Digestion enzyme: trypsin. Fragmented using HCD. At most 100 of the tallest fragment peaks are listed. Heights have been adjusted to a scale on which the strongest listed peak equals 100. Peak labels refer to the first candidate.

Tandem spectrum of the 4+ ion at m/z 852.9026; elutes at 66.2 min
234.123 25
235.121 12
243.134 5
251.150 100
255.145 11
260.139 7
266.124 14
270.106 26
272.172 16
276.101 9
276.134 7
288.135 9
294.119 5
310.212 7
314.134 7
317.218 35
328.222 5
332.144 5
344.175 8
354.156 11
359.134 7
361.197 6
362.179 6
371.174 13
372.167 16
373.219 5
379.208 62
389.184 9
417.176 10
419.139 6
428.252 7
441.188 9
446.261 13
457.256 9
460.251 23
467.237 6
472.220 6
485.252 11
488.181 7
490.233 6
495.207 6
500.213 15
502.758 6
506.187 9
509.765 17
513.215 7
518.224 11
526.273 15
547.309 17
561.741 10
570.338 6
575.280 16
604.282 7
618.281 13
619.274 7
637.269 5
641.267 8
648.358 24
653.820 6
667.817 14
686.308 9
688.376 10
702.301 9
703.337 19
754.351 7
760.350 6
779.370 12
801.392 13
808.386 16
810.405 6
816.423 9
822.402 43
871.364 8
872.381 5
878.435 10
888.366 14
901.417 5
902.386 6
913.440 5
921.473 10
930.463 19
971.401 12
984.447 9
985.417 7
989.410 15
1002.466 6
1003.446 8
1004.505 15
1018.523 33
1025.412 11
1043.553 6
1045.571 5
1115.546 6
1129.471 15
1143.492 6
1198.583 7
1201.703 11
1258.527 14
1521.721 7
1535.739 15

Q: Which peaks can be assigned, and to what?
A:
b(2) 251.150
b(3) 379.208
y(7) 822.402
y(3) 317.218
y(9) 1018.523
int. PGD 270.106
y(6) 648.358
y(5) 547.309
y(9)^2 509.765
int. FSH 372.167
y(14) 1535.739
b(4) 526.273
b(8) 989.410
b(7) 888.366
b(10)-18 1258.527
y(4) 446.261
int. PVC(+71.04) 371.174
b(8)-18 971.401
int. LFSH 485.252
int. PGDFT 518.224
int. FSH-18 354.156
y(8) 921.473
int. PGDF 417.176
int. TWT 389.184
b(5) 686.308
int. C(+71.04)TTE 506.187
int. TTE-18 314.134
y(4)-18 428.252
int. TIL-18 310.212
b(3)-17 362.179
int. TPVC(+71.04) 472.220
b(8)^2 495.207
b(3)-18 361.197
int. TTE 332.144
int. TIL 328.222

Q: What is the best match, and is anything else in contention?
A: {"LHQFC(+57.02)SDTWTILFSHPGDFTPVC(+71.04)TTELGK": "90%"}

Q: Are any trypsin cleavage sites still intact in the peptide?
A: No.